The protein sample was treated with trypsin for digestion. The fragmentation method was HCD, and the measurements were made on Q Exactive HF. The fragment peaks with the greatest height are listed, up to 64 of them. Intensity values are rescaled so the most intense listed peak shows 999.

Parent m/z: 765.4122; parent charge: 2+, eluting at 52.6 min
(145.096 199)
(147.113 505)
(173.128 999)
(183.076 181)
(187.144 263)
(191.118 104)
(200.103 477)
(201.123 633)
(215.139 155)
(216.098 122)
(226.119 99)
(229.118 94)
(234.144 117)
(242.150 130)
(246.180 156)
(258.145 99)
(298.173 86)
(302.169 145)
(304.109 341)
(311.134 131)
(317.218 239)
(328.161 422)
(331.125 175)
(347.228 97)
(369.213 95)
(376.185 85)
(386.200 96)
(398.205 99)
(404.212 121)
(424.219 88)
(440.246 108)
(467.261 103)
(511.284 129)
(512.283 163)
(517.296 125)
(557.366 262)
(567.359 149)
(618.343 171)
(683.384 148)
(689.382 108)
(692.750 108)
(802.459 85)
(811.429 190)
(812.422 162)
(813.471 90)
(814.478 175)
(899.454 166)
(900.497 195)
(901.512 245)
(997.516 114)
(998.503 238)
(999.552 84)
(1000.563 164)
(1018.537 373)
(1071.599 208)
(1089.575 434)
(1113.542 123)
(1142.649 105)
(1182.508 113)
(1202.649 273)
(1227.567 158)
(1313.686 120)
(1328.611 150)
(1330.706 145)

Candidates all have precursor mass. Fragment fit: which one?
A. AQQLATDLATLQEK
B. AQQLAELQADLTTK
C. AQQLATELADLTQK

A, that is, AQQLATDLATLQEK. b and y ions that find a matching peak: 13 for A, 8 for B and 8 for C.

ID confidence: 99%
Marked peaks: [(147.113, "y1"), (404.212, "y3"), (517.296, "y4"), (618.343, "y5"), (689.382, "y6"), (802.459, "y7"), (1018.537, "y9"), (1089.575, "y10"), (1202.649, "y11"), (1330.706, "y12"), (200.103, "b2"), (328.161, "b3"), (512.283, "b5"), (258.145, "y2-H2O"), (386.200, "y3-H2O"), (1313.686, "y12-NH3"), (183.076, "b2-NH3"), (311.134, "b3-NH3"), (424.219, "b4-NH3")]